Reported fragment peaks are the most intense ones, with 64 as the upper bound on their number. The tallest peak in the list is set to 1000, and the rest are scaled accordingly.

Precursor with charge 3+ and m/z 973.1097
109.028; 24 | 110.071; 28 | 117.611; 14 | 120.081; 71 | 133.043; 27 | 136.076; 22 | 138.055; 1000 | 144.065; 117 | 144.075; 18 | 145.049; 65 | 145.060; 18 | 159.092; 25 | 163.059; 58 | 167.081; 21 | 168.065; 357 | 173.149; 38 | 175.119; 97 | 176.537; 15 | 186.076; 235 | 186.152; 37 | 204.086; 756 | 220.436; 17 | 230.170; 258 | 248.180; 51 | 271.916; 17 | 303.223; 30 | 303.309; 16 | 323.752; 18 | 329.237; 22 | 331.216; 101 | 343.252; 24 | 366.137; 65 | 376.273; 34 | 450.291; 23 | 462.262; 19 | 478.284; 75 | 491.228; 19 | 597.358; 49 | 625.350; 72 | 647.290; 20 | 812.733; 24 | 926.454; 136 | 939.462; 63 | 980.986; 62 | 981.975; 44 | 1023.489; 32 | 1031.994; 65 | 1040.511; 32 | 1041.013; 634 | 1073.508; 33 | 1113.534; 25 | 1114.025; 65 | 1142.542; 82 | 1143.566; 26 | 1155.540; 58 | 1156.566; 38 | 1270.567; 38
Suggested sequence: [TMT6plex]-TFFWDFQTNSTVR with an N-glycan of about 1038 Da, composition not settled, taking the precursor as the M+1 isotope peak (90%)
Precursor neutral mass: 2916.307 Da
Matched peaks:
| m/z | ion |
|---|---|
| 120.081 | F immonium |
| 138.055 | ox HexNAc fragment |
| 144.065 | ox HexNAc fragment |
| 159.092 | W immonium |
| 168.065 | ox HexNAc-2H2O |
| 175.119 | y1 |
| 186.076 | ox HexNAc-H2O |
| 204.086 | ox HexNAc |
| 230.170 | intact tag |
| 303.223 | a1 |
| 331.216 | b1 |
| 366.137 | ox HexHexNAc |
| 450.291 | a2 |
| 462.262 | y4 |
| 478.284 | b2 |
| 597.358 | a3 |
| 625.350 | b3 |
| 926.454 | b5 |
| 939.462 | Y0^2 |
| 1041.013 | Y1^2 |
| 1073.508 | b6 |
| 1114.025 | Y1+Fuc^2 |
| 1142.542 | Y2^2 |

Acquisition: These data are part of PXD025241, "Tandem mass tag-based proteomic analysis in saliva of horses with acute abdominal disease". The material is from Equus caballus. The digesting enzyme was trypsin. For these measurements the instrument was Q Exactive Plus.